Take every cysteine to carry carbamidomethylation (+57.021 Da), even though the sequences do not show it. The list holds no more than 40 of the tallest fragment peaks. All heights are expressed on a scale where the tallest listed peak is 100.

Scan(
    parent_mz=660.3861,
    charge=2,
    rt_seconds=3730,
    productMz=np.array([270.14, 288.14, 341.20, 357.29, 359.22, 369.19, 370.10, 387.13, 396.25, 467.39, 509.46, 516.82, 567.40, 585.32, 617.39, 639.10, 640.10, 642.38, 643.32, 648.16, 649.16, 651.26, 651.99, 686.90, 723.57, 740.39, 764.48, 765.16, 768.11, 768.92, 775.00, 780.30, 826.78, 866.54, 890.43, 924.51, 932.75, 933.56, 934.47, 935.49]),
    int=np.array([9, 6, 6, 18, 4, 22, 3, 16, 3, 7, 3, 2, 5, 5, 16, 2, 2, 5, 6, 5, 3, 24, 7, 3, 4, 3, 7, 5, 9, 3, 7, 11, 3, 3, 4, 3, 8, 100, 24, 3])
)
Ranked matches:
* GETVPLDVLQIK(+8.01) (confidence 99%)
Modified residues: a heavy SILAC label on K12
Formula: C53[13C]6H102N12[15N]2O19
Mass error: -0.8 ppm
Matched intensity: 60%
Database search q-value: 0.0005
Protein's organism: Homo sapiens
Residues whose order the peaks leave open: G1-E2, P5-L6, D7-V8, Q10-K12
Fragment assignments: 396.25 [y3]; 509.46 [y4]; 723.57 [y6]; 933.56 [y8]; 516.82 [y9(2+)]; 567.40 [y10(2+)]; 288.14 [b3]; 387.13 [b4]; 924.51 [b9]; 270.14 [b3-H2O]; 369.19 [b4-H2O]; 359.22 [a4]; 651.26 [parent-H2O(2+)]; 370.10 [b4-H2O 13C]; 934.47 [y8 13C]

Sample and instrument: The biological source of the sample is Homo sapiens. Conditions of this sample: strain: HEK293; material: cells; genotype: stable BZW2 expression; extract: anti-FLAG immunoprecipitation. Enzyme used for proteolysis: trypsin. MS/MS on Orbitrap Fusion, fragmentation by CID. Fragment masses are of low resolution, good to about 0.5 m/z.